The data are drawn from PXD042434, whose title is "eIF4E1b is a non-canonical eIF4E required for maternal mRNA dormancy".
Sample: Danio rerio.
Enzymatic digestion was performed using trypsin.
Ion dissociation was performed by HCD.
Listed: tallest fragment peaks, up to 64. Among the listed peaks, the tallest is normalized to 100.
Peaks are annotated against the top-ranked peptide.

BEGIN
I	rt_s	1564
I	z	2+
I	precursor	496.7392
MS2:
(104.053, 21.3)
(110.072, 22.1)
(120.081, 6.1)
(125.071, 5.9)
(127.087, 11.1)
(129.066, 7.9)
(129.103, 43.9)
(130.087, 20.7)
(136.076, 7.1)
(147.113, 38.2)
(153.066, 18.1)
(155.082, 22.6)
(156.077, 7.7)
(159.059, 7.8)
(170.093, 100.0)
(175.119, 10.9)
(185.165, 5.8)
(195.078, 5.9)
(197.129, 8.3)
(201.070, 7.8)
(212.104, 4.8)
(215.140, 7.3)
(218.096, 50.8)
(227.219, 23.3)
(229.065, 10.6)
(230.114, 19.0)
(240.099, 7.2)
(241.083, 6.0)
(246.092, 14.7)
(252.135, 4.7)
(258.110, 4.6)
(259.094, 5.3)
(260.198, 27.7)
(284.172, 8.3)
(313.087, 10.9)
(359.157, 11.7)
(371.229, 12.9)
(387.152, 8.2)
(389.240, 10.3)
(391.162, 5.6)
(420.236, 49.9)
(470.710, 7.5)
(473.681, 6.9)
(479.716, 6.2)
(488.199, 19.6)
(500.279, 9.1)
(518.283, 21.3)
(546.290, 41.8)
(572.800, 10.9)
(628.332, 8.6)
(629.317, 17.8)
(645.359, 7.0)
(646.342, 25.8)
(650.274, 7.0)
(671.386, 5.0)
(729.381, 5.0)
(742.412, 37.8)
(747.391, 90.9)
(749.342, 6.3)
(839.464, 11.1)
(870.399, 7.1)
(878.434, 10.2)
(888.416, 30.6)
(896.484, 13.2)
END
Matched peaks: 104.053: immonium M, 129.103: y(1)-H2O, 130.087: y(1)-NH3, 147.113: y(1), 218.096: a(2), 229.065: b(2)-NH3, 246.092: b(2), 260.198: y(2), 359.157: internal TQE, 371.229: y(3)-H2O, 387.152: internal QEE, 389.240: y(3), 488.199: internal TQEE, 518.283: y(4), 628.332: y(5)-H2O, 629.317: y(5)-NH3, 646.342: y(5), 729.381: y(6)-H2O, 747.391: y(6), 878.434: y(7)
Likeliest peptide: NMTQEELK [99%]
Molecular formula: C40H69N11O16S | Precursor mass error: -0.6 ppm | Bonds covered: 7 of 7 | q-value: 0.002 | Protein: ELAV-like protein (elavl2, A0A2R8S0A2) | Protein positions: 78-85